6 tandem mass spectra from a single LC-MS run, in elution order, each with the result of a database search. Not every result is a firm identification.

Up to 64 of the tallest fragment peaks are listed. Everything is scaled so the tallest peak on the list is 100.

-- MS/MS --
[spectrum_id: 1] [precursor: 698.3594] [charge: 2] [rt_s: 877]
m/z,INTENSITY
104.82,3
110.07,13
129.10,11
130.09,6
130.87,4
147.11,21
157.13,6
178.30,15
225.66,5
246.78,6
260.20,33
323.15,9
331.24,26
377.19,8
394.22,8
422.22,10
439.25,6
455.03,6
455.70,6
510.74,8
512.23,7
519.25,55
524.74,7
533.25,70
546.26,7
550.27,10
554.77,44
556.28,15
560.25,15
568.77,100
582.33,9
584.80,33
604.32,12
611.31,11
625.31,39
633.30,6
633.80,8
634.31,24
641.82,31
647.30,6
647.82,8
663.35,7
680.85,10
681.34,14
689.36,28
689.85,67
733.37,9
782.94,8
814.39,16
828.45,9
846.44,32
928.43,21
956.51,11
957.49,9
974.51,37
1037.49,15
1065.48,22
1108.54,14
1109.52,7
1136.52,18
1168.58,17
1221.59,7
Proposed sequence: LNGHQLENHALK and a sodium ion in place of a proton (+21.982 Da), position not fixed by the fragments
Confidence: 90%
Assignments:
| m/z | ion |
|---|---|
| 110.07 | imm. H |
| 129.10 | y1-H2O |
| 130.09 | y1-NH3 |
| 147.11 | y1 |
| 260.20 | y2 |
| 331.24 | y3 |
| 394.22 | a4 |
| 422.22 | b4 |
| 524.74 | b9-NH3++ |
| 533.25 | b9++ |
| 550.27 | b5 |
| 556.28 | y9++ |
| 560.25 | b10-NH3++ |
| 568.77 | b10++ |
| 582.33 | y5 |
| 584.80 | y10++ |
| 625.31 | b11++ |
| 633.30 | y11-NH3++ |
| 633.80 | y11-NH3++ isotope |
| 641.82 | y11++ |
| 663.35 | b6 |
| 689.36 | prec-H2O++ |
| 689.85 | prec-NH3++ |
| 733.37 | y6 |
| 814.39 | b7 |
| 828.45 | y7-H2O |
| 846.44 | y7 |
| 928.43 | b8 |
| 956.51 | y8-H2O |
| 957.49 | y8-NH3 |
| 974.51 | y8 |
| 1037.49 | a9 |
| 1065.48 | b9 |
| 1108.54 | a10 |
| 1136.52 | b10 |
| 1168.58 | y10 |

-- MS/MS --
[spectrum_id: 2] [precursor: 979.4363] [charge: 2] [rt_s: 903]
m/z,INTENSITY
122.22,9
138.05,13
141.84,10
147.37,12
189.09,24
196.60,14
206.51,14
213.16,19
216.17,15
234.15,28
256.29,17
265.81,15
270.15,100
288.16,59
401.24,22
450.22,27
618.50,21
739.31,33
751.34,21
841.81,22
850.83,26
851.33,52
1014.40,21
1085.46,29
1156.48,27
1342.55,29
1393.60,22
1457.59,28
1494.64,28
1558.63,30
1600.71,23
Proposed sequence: STVLTNGEAAM(+15.99)QSSN(+0.98)SESK
Confidence: 95%
Chemical formula: C76H128N22O36S
Theoretical neutral mass: 1956.8582 Da
Assignments:
| m/z | ion |
|---|---|
| 189.09 | b2 |
| 213.16 | VL internal |
| 234.15 | y2 |
| 270.15 | b3-H2O |
| 288.16 | b3 |
| 401.24 | b4 |
| 450.22 | y4 |
| 739.31 | y7 |
| 1014.40 | y9 |
| 1085.46 | y10 |
| 1156.48 | y11 |
| 1342.55 | y13 |

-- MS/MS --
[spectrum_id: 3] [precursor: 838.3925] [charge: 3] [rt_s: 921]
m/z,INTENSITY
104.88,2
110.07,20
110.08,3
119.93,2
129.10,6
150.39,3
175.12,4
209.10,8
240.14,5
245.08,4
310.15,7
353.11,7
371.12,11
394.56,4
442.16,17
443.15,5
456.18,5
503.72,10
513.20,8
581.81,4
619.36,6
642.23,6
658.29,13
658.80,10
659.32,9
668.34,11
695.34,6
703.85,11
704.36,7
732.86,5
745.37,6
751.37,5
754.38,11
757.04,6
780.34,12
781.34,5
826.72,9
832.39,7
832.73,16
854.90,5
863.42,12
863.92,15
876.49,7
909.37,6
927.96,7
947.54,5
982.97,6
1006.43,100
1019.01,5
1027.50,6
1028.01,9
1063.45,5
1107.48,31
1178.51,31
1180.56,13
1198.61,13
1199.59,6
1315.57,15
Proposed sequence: EN(+0.98)SGAAEKPVTIHATPEGTSEAC(+57.02)R
Confidence: 85%
Also possible: other (prob. 15%)
Chemical formula: C102H165N31O41S
Theoretical neutral mass: 2512.1500 Da
Assignments:
| m/z | ion |
|---|---|
| 110.07 | imm. H |
| 175.12 | y1 |
| 209.10 | HA internal |
| 245.08 | b2 |
| 310.15 | HAT internal |
| 371.12 | b4-H2O |
| 442.16 | b5-H2O |
| 503.72 | y9++ |
| 513.20 | b6-H2O |
| 642.23 | b7-H2O |
| 658.29 | y12++ |
| 659.32 | b13-H2O++ |
| 668.34 | b13++ |
| 695.34 | b14-NH3++ |
| 703.85 | b14++ |
| 745.37 | b15-H2O++ |
| 754.38 | b15++ |
| 757.04 | y22+++ |
| 780.34 | y7 |
| 832.39 | prec-H2O+++ |
| 832.73 | prec-NH3+++ |
| 854.90 | y16-NH3++ |
| 863.42 | y16++ |
| 863.92 | y16++ isotope |
| 909.37 | y8 |
| 982.97 | y18-H2O++ |
| 1006.43 | y9 |
| 1027.50 | y19++ |
| 1028.01 | y19++ isotope |
| 1107.48 | y10 |
| 1178.51 | y11 |
| 1198.61 | b12 |
| 1315.57 | y12 |

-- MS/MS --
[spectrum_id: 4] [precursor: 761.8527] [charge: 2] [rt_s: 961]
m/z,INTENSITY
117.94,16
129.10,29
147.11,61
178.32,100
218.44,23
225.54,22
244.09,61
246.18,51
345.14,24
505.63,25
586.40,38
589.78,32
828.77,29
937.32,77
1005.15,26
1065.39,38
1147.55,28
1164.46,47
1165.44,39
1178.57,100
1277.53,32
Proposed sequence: DQTPDENDQVIVK with a sodium ion in place of a proton (+21.982 Da); the site is not settled
Confidence: 90%
Assignments:
| m/z | ion |
|---|---|
| 129.10 | y1-H2O |
| 147.11 | y1 |
| 244.09 | b2 |
| 246.18 | y2 |
| 345.14 | b3 |
| 586.40 | y5 |
| 589.78 | y10++ |
| 937.32 | b8 |
| 1065.39 | b9 |
| 1164.46 | b10 |
| 1178.57 | y10 |
| 1277.53 | b11 |

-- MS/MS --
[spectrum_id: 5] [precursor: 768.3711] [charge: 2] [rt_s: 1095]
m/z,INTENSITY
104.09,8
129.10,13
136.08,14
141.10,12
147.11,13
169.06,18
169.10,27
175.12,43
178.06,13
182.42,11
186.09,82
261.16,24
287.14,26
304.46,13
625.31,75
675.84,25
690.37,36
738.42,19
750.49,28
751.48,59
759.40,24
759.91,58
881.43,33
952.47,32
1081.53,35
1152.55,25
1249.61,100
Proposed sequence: GQTPAQ(+0.98)AETNYLNK
Confidence: 99%
Chemical formula: C65H102N18O25
Theoretical neutral mass: 1534.7264 Da
Assignments:
| m/z | ion |
|---|---|
| 129.10 | y1-H2O |
| 136.08 | imm. Y |
| 141.10 | PA-CO internal |
| 147.11 | y1 |
| 169.06 | b2-NH3 |
| 169.10 | PA internal |
| 186.09 | b2 |
| 261.16 | y2 |
| 287.14 | b3 |
| 625.31 | y11++ |
| 675.84 | y12++ |
| 881.43 | y7 |
| 952.47 | y8 |
| 1081.53 | y9 |
| 1152.55 | y10 |
| 1249.61 | y11 |

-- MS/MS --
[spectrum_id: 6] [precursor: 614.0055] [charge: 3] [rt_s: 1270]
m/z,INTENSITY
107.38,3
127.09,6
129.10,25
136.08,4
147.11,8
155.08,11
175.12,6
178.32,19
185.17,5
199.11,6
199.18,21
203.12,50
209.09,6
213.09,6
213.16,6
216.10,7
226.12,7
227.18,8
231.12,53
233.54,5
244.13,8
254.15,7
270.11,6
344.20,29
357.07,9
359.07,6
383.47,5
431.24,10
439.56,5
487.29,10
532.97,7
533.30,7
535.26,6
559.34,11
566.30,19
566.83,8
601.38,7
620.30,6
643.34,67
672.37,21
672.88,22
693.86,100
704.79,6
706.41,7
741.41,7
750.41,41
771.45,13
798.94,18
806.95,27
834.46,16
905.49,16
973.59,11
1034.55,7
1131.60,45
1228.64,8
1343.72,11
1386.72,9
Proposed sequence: KDPGVPN(+0.98)SAPFKEALLR
Confidence: 60%
Also possible: other (prob. 40%)
Assignments:
| m/z | ion |
|---|---|
| 175.12 | y1 |
| 226.12 | b2-H2O |
| 244.13 | b2 |
| 487.29 | y8++ |
| 601.38 | y5 |
| 672.37 | y12++ |
| 672.88 | y12++ isotope |
| 741.41 | y14-H2O++ |
| 750.41 | y14++ |
| 798.94 | y15++ |
| 973.59 | y8 |
| 1343.72 | y12 |

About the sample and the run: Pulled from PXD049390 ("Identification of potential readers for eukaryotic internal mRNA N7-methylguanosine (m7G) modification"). The sample was obtained from Homo sapiens. Streptavidin bead pull-downs eluted in LDS buffer, short SDS-PAGE cut into 10 bands, in-gel trypsin digestion; nanoLC-MS/MS (NanoAcquity, Luna C18) on Orbitrap Fusion Lumos, data-dependent acquisition. The proteins were cleaved with trypsin. Acquisition instrument: Orbitrap Fusion Lumos.